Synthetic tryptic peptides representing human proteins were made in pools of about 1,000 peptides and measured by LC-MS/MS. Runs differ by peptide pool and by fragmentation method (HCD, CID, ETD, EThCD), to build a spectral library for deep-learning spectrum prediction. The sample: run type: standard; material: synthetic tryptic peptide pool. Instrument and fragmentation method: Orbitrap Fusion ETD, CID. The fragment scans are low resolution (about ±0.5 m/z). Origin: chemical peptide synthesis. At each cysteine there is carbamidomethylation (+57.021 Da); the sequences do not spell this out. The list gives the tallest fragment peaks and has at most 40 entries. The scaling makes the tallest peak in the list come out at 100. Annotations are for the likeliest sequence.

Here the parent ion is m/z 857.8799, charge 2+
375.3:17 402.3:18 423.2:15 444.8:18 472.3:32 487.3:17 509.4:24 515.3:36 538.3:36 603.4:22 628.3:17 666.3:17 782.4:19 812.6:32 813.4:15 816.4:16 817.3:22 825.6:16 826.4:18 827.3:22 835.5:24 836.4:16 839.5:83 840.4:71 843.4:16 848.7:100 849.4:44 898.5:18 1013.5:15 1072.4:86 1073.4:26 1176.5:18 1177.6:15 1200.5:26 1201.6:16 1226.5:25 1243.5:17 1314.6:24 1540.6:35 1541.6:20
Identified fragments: 472.3 y4, 628.3 y5, 444.8 y7++, 509.4 y8++, 666.3 y11++, 827.3 b7, 1314.6 b11, 1540.6 b13, 1226.5 b10-NH3, 1243.5 b10 or y10, 848.7 prec-H2O++, 1541.6 b13 M+1
Peptide: (pyro)-QCLSPEEMERAPER
Assignment confidence: almost certain
Monoisotopic mass: 1713.7451 Da
Share of listed intensity explained: 31%
Bond coverage: 7 of 13
Measured neutral mass: 1713.745 Da
Order taken from the database: Q1-L3, S4-E6, M8-E9, P12-E13